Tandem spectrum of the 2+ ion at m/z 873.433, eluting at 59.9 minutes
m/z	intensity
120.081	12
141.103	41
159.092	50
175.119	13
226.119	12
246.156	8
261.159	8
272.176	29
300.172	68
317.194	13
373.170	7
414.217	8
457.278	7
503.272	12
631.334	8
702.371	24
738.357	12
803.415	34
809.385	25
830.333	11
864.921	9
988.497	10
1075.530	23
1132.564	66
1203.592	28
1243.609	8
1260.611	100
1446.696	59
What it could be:
1. IWWGAGSNATAQWAAR 0.99
Chemical formula: C80H112N24O21; Theoretical neutral mass: 1744.8434 Da; Intensity explained: 80%; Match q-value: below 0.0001; Protein: Bacterial luciferase family protein (BruAb1_2026, Q57AK7); Position in protein: 183-198; Organism: Brucella abortus
Peak assignments:
ion	m/z
y1+	175.119
y2+	246.156
y3+	317.194
y4+	503.272
y5+	631.334
y6+	702.371
y7+	803.415
y9+	988.497
y10+	1075.530
y11+	1132.564
y12+	1203.592
y13+	1260.611
y14+	1446.696
b2+	300.172
a2+	272.176
precursor-NH3++	864.921
internal WW	373.170
W immonium	159.092

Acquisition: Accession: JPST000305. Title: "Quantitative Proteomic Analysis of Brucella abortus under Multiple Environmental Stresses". Material from Brucella abortus was analysed. Sample conditions: strain: 104-M; material: cells. Peptides were produced with trypsin as the protease. The mass spectrometer was Q Exactive.